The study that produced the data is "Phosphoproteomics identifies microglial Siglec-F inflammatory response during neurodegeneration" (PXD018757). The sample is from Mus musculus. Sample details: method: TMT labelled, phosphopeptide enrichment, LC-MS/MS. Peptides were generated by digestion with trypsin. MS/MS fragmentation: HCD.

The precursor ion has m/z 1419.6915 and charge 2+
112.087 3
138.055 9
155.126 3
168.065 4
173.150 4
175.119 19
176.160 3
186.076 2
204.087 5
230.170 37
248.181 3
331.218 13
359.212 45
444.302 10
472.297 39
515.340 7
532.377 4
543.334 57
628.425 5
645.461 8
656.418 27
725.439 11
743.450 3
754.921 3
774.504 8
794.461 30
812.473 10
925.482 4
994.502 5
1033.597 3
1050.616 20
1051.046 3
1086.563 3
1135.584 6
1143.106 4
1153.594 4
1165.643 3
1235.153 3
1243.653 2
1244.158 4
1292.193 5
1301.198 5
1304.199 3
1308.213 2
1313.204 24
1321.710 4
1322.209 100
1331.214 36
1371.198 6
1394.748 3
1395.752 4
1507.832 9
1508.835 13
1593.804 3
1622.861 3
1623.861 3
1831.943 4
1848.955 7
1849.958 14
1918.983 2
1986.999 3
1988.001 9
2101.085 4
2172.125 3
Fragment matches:
112.087 → imm. R-NH3
175.119 → y1+
230.170 → intact tag
331.218 → a1+
359.212 → b1+
444.302 → a2+
472.297 → b2+
515.340 → a3+
532.377 → y2+
543.334 → b3+
628.425 → a4+
645.461 → y3+
656.418 → b4+
725.439 → b5-H3PO4+
774.504 → y4+
1033.597 → y6-NH3+
1050.616 → y6+
1165.643 → y7+
1394.748 → y9+
1395.752 → y9+ 13C
1507.832 → y10+
1508.835 → y10+ 13C
1622.861 → y11+
1623.861 → y11+ 13C
1831.943 → y13-NH3+
1848.955 → y13+
1849.958 → y13+ 13C
Sequence: [TMT6plex]-ELALS[Phospho]S[Phospho]PEDLTQDFEELK[TMT6plex]R (high, 98%)
Mods: a TMT 6/10/11-plex tag on the N-terminus, phosphorylation on S5, phosphorylation on S6 and a TMT 6/10/11-plex tag on K18 | Mass error: +5.0 ppm | Intensity explained: 54% | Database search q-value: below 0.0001 | Protein: Microtubule-associated protein 1A (Map1a, Q9QYR6) | Residues: 522-540 | Protein's organism: Mus musculus | Precursor neutral mass: 2837.368 Da | Order not fixed by the main ion series: P7-E8, T11-Q12, F14-E15